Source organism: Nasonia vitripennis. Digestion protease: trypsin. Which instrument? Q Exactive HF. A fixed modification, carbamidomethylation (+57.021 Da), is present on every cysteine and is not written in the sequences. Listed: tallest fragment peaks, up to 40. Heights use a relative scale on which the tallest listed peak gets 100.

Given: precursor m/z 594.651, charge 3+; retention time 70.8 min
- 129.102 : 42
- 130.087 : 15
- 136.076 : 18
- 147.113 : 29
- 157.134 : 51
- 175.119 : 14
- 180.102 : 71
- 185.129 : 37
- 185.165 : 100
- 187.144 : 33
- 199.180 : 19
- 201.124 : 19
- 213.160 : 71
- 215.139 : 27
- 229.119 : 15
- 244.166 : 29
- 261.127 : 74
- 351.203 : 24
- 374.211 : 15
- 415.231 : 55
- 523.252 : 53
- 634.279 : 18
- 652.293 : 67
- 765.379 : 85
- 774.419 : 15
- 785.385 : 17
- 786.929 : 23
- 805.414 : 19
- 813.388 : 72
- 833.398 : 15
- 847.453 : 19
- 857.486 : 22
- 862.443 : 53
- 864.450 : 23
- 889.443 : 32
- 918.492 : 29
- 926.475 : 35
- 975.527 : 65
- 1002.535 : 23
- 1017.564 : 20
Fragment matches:
- 765.379: y7
- 652.293: y6
- 415.231: b7-H2O 2+
- 523.252: y5
- 129.102: y1-H2O
- 147.113: y1
- 918.492: b8
- 351.203: y3
- 864.450: y8
- 1017.564: b9
- 847.453: b7
- 634.279: y6-H2O
- 130.087: y1-NH3
Assignment: IKELFTDAVIEGDGFK, probability 0.90
Mods: none
Chemical formula: C82H128N18O26
Calculated monoisotopic mass: 1780.9247 Da
Bond coverage: 7 of 15
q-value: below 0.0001
Source protein: Activator of Hsp90 ATPase AHSA1-like N-terminal domain-containing protein (100114424, A0A7M7LMP7)
Position in protein: 40-55
Order not shown by the fragments: I1-D7, G12-D13, G14-F15